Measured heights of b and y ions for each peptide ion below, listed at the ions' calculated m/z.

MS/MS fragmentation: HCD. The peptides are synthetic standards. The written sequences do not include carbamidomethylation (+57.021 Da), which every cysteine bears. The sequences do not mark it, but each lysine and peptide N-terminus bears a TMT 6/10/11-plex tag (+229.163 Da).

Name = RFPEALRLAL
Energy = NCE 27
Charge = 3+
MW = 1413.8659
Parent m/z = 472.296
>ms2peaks
pico 132.102 intens. 5820 = y1+
pico 193.639 intens. 3999 = b1++
pico 203.139 intens. 3999 = y2+
pico 267.173 intens. 6729 = b2++
pico 380.221 intens. 9092 = b4++
pico 386.271 intens. 1091 = b1+
pico 415.740 intens. 3455 = b5++
pico 441.774 intens. 2727 = y8++
pico 515.308 intens. 1273 = y9++
pico 585.408 intens. 3635 = y5+
pico 630.393 intens. 4363 = b3+
pico 656.445 intens. 10000 = y6+
pico 785.488 intens. 2000 = y7+
pico 882.541 intens. 3999 = y8+

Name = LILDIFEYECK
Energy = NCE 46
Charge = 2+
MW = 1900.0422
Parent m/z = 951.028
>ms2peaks
pico 343.254 intens. 10000 = b1+
pico 376.276 intens. 1200 = y1+
pico 456.338 intens. 3899 = b2+
pico 536.306 intens. 1600 = y2+
pico 569.422 intens. 1200 = b3+
pico 665.349 intens. 600 = y3+
pico 684.449 intens. 7900 = b4+
pico 797.533 intens. 900 = b5+
pico 828.412 intens. 500 = y4+
pico 944.602 intens. 400 = b6+
pico 957.455 intens. 200 = y5+
pico 1073.644 intens. 200 = b7+
pico 1104.523 intens. 200 = y6+
pico 1217.607 intens. 100 = y7+

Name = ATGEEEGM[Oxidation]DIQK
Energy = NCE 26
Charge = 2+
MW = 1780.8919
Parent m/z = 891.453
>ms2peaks
pico 301.207 intens. 2500 = b1+
pico 376.276 intens. 5000 = y1+
pico 504.334 intens. 2500 = y2+
pico 588.319 intens. 2500 = b4+
pico 617.418 intens. 10000 = y3+
pico 717.362 intens. 2500 = b5+
pico 846.404 intens. 5000 = b6+
pico 936.502 intens. 2500 = y6+
pico 1165.488 intens. 7500 = b9+

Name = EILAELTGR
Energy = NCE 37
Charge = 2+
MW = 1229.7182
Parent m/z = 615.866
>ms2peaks
pico 175.119 intens. 3701 = y1+
pico 232.140 intens. 900 = y2+
pico 333.188 intens. 800 = y3+
pico 359.213 intens. 6602 = b1+
pico 446.272 intens. 4399 = y4+
pico 472.297 intens. 4099 = b2+
pico 575.315 intens. 800 = y5+
pico 585.381 intens. 4299 = b3+
pico 646.352 intens. 2200 = y6+
pico 656.418 intens. 5000 = b4+
pico 759.436 intens. 3401 = y7+
pico 785.461 intens. 10000 = b5+
pico 872.520 intens. 4500 = y8+
pico 898.545 intens. 2900 = b6+
pico 999.592 intens. 800 = b7+

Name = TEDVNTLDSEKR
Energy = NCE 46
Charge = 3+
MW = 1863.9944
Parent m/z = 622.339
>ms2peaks
pico 175.119 intens. 3301 = y1+
pico 266.692 intens. 2400 = y2++
pico 331.218 intens. 1300 = b1+
pico 374.729 intens. 3000 = y4++
pico 460.260 intens. 1600 = b2+
pico 488.785 intens. 100 = y6++
pico 532.377 intens. 800 = y2+
pico 539.309 intens. 200 = y7++
pico 575.287 intens. 10000 = b3+
pico 596.330 intens. 300 = y8++
pico 645.864 intens. 400 = y9++
pico 674.356 intens. 2200 = b4+
pico 703.378 intens. 100 = y10++
pico 748.451 intens. 1300 = y4+
pico 788.399 intens. 2300 = b5+
pico 845.949 intens. 200 = b11++
pico 863.478 intens. 500 = y5+
pico 889.446 intens. 600 = b6+
pico 976.562 intens. 300 = y6+
pico 1002.531 intens. 100 = b7+
pico 1077.610 intens. 300 = y7+
pico 1117.557 intens. 600 = b8+
pico 1191.653 intens. 300 = y8+
pico 1290.721 intens. 100 = y9+

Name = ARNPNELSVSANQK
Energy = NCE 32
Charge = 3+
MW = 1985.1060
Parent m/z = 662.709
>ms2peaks
pico 229.158 intens. 278 = b2++
pico 286.179 intens. 1945 = b3++
pico 309.692 intens. 833 = y3++
pico 376.276 intens. 4167 = y1+
pico 388.727 intens. 555 = y5++
pico 391.727 intens. 833 = b5++
pico 438.261 intens. 278 = y6++
pico 456.248 intens. 7222 = b6++
pico 504.334 intens. 3333 = y2+
pico 512.790 intens. 4722 = b7++
pico 556.307 intens. 10000 = b8++
pico 571.351 intens. 555 = b3+
pico 605.841 intens. 6113 = b9++
pico 618.377 intens. 6387 = y3+
pico 649.357 intens. 8335 = b10++
pico 684.875 intens. 3333 = b11++
pico 689.414 intens. 4722 = y4+
pico 741.897 intens. 2778 = b12++
pico 765.410 intens. 278 = y12++
pico 776.446 intens. 10000 = y5+
pico 805.926 intens. 1666 = b13++
pico 843.460 intens. 278 = y13++
pico 875.515 intens. 2222 = y6+
pico 911.490 intens. 1111 = b6+
pico 962.547 intens. 3333 = y7+
pico 1024.574 intens. 833 = b7+
pico 1075.631 intens. 1389 = y8+
pico 1111.606 intens. 1389 = b8+
pico 1204.673 intens. 278 = y9+
pico 1210.674 intens. 1111 = b9+
pico 1297.706 intens. 278 = b10+
pico 1368.743 intens. 278 = b11+
pico 1415.769 intens. 555 = y11+

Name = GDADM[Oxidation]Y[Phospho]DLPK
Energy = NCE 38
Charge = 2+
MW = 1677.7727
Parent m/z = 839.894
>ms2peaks
pico 287.192 intens. 800 = b1+
pico 376.276 intens. 2900 = y1+
pico 402.219 intens. 5400 = b2+
pico 473.256 intens. 1100 = b3+
pico 473.328 intens. 10000 = y2+
pico 586.413 intens. 5000 = y3+
pico 588.283 intens. 5801 = b4+
pico 701.440 intens. 500 = y4+
pico 735.318 intens. 200 = b5+
pico 944.469 intens. 300 = y5+
pico 1091.505 intens. 100 = y6+
pico 1093.375 intens. 600 = b7+
pico 1206.459 intens. 300 = b8+

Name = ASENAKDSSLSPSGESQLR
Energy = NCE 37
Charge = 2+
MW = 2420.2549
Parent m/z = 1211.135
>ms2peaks
pico 175.119 intens. 5200 = y1+
pico 288.203 intens. 900 = y2+
pico 301.207 intens. 3201 = b1+
pico 388.239 intens. 1899 = b2+
pico 416.262 intens. 900 = y3+
pico 503.294 intens. 4900 = y4+
pico 517.282 intens. 2600 = b3+
pico 631.325 intens. 3501 = b4+
pico 632.336 intens. 1400 = y5+
pico 674.859 intens. 900 = b9++
pico 689.358 intens. 1200 = y6+
pico 702.362 intens. 1700 = b5+
pico 731.401 intens. 900 = b10++
pico 774.917 intens. 1000 = b11++
pico 776.390 intens. 600 = y7+
pico 860.457 intens. 400 = y14++
pico 866.960 intens. 200 = b13++
pico 873.442 intens. 4199 = y8+
pico 895.470 intens. 300 = b14++
pico 895.976 intens. 500 = y15++
pico 952.997 intens. 500 = y16++
pico 959.992 intens. 500 = b15++
pico 960.474 intens. 2900 = y9+
pico 1003.508 intens. 500 = b16++
pico 1017.519 intens. 1000 = y17++
pico 1059.620 intens. 1500 = b6+
pico 1061.035 intens. 400 = y18++
pico 1067.537 intens. 300 = b17++
pico 1073.559 intens. 1200 = y10+
pico 1124.079 intens. 300 = b18++
pico 1160.591 intens. 1400 = y11+
pico 1174.647 intens. 4600 = b7+
pico 1247.623 intens. 10000 = y12+
pico 1261.679 intens. 700 = b8+
pico 1348.711 intens. 1100 = b9+
pico 1362.650 intens. 1600 = y13+
pico 1461.795 intens. 700 = b10+
pico 1548.827 intens. 600 = b11+
pico 1719.907 intens. 400 = y14+
pico 1790.945 intens. 200 = y15+
pico 1904.988 intens. 300 = y16+

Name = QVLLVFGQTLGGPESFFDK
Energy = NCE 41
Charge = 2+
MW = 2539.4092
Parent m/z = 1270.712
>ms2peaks
pico 358.229 intens. 9199 = b1+
pico 376.276 intens. 4700 = y1+
pico 457.297 intens. 8301 = b2+
pico 491.303 intens. 1100 = y2+
pico 570.381 intens. 10000 = b3+
pico 638.371 intens. 1300 = y3+
pico 683.465 intens. 7100 = b4+
pico 782.534 intens. 2700 = b5+
pico 785.440 intens. 700 = y4+
pico 872.472 intens. 1100 = y5+
pico 929.602 intens. 600 = b6+
pico 986.624 intens. 300 = b7+
pico 1098.567 intens. 700 = y7+
pico 1114.682 intens. 200 = b8+
pico 1155.588 intens. 500 = y8+
pico 1212.610 intens. 800 = y9+
pico 1325.694 intens. 200 = y10+
pico 1426.742 intens. 100 = y11+

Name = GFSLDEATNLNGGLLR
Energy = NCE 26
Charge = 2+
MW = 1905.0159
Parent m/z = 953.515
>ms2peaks
pico 175.119 intens. 3899 = y1+
pico 287.192 intens. 1100 = b1+
pico 288.203 intens. 500 = y2+
pico 434.260 intens. 2100 = b2+
pico 458.309 intens. 300 = y4+
pico 515.330 intens. 1700 = y5+
pico 521.292 intens. 1300 = b3+
pico 629.373 intens. 900 = y6+
pico 634.376 intens. 1801 = b4+
pico 742.457 intens. 600 = y7+
pico 749.403 intens. 10000 = b5+
pico 856.500 intens. 1000 = y8+
pico 878.446 intens. 3000 = b6+
pico 949.483 intens. 1700 = b7+
pico 1028.585 intens. 2800 = y10+
pico 1050.531 intens. 1100 = b8+
pico 1157.627 intens. 7900 = y11+
pico 1164.573 intens. 1000 = b9+
pico 1272.654 intens. 1899 = y12+
pico 1277.657 intens. 1200 = b10+
pico 1385.738 intens. 900 = y13+
pico 1391.700 intens. 1000 = b11+
pico 1619.839 intens. 1100 = y15+
pico 1731.911 intens. 1000 = b15+

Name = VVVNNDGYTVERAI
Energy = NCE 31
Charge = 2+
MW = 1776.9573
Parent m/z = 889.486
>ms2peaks
pico 329.239 intens. 6602 = b1+
pico 359.240 intens. 2400 = y3+
pico 428.307 intens. 5298 = b2+
pico 488.283 intens. 700 = y4+
pico 527.375 intens. 2800 = b3+
pico 641.418 intens. 900 = b4+
pico 688.399 intens. 600 = y6+
pico 755.461 intens. 700 = b5+
pico 788.420 intens. 4099 = b12++
pico 823.939 intens. 1801 = b13++
pico 870.488 intens. 8599 = b6+
pico 908.484 intens. 10000 = y8+
pico 927.510 intens. 700 = b7+
pico 1023.511 intens. 800 = y9+
pico 1090.573 intens. 900 = b8+
pico 1137.553 intens. 600 = y10+
pico 1251.596 intens. 1700 = y11+
pico 1350.665 intens. 1600 = y12+
pico 1419.732 intens. 400 = b11+
pico 1449.733 intens. 2100 = y13+

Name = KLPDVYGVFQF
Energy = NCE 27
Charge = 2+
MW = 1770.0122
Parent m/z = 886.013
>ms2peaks
pico 166.086 intens. 100 = y1+
pico 294.145 intens. 1899 = y2+
pico 441.213 intens. 1899 = y3+
pico 506.334 intens. 800 = b5++
pico 540.282 intens. 100 = y4+
pico 587.428 intens. 800 = b1+
pico 587.865 intens. 2000 = b6++
pico 597.303 intens. 200 = y5+
pico 616.376 intens. 3501 = b7++
pico 665.910 intens. 9702 = b8++
pico 700.512 intens. 1400 = b2+
pico 739.445 intens. 7998 = b9++
pico 760.366 intens. 500 = y6+
pico 803.474 intens. 10000 = b10++
pico 859.435 intens. 300 = y7+
pico 912.592 intens. 1400 = b4+
pico 1011.660 intens. 800 = b5+
pico 1071.515 intens. 300 = y9+
pico 1174.724 intens. 1000 = b6+
pico 1184.599 intens. 200 = y10+
pico 1231.745 intens. 500 = b7+
pico 1330.813 intens. 2100 = b8+
pico 1477.882 intens. 1100 = b9+

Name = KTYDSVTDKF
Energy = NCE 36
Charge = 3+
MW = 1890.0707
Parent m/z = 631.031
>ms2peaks
pico 166.086 intens. 300 = y1+
pico 294.218 intens. 600 = b1++
pico 344.742 intens. 800 = b2++
pico 426.273 intens. 800 = b3++
pico 483.787 intens. 10000 = b4++
pico 523.344 intens. 4700 = y2+
pico 527.303 intens. 3201 = b5++
pico 576.837 intens. 1000 = b6++
pico 587.428 intens. 600 = b1+
pico 627.361 intens. 700 = b7++
pico 638.371 intens. 1500 = y3+
pico 684.874 intens. 3799 = b8++
pico 688.476 intens. 200 = b2+
pico 739.419 intens. 3201 = y4+
pico 838.487 intens. 700 = y5+
pico 925.519 intens. 3899 = y6+
pico 966.566 intens. 1400 = b4+
pico 1040.546 intens. 1000 = y7+
pico 1053.598 intens. 800 = b5+
pico 1152.667 intens. 500 = b6+
pico 1203.609 intens. 600 = y8+
pico 1253.714 intens. 200 = b7+
pico 1304.657 intens. 1000 = y9+
pico 1368.741 intens. 800 = b8+